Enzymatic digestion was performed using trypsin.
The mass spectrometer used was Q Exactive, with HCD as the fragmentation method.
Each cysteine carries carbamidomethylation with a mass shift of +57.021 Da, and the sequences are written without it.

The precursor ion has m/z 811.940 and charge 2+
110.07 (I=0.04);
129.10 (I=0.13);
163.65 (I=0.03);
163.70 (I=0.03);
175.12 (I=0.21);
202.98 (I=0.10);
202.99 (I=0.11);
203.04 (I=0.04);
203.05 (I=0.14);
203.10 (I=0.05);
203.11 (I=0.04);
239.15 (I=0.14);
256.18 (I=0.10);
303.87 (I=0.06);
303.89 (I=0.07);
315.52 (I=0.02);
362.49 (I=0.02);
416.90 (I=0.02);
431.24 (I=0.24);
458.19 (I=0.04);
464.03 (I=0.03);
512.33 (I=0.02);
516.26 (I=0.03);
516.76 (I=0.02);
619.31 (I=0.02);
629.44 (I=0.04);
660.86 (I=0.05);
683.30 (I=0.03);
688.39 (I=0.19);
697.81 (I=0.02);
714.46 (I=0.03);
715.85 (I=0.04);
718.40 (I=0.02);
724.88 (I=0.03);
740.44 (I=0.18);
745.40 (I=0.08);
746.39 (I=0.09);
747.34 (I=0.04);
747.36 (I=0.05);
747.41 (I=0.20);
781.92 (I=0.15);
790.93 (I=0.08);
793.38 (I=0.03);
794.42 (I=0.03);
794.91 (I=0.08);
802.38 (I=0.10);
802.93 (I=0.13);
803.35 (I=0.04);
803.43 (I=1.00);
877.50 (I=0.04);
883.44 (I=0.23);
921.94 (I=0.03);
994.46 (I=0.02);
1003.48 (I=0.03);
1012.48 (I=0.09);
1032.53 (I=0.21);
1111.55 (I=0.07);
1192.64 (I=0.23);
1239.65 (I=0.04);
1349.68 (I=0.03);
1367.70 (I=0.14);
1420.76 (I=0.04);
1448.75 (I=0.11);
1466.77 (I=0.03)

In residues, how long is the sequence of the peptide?
Length: 14 residues.

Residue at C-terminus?
R (arginine).

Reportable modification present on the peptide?
No, there is none to report.

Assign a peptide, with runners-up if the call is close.
VRQKVEHSVEGAQR
ID confidence: 99%

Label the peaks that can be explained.
110.07 [immonium H]; 175.12 [y1]; 239.15 [b2-NH3]; 256.18 [b2]; 431.24 [y4]; 512.33 [b4]; 660.86 [b12²⁺]; 724.88 [b13²⁺]; 740.44 [b6]; 746.39 [y7]; 802.93 [p-H2O²⁺]; 803.43 [p-NH3²⁺]; 877.50 [b7]; 883.44 [y8]; 994.46 [y9-H2O]; 1012.48 [y9]; 1111.55 [y10]; 1192.64 [b10]; 1239.65 [y11]; 1349.68 [y12-H2O]; 1367.70 [y12]; 1420.76 [a13]; 1448.75 [b13]

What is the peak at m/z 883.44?
You are looking at y8 at m/z 883.44, which corresponds to the last 8 residues (HSVEGAQR), charge 1+.

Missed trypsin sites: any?
Count: 2. Location: after R2 and K4.

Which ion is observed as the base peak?
The peak at m/z 803.43 comes from p-NH3²⁺, that is, the whole peptide after loss of ammonia.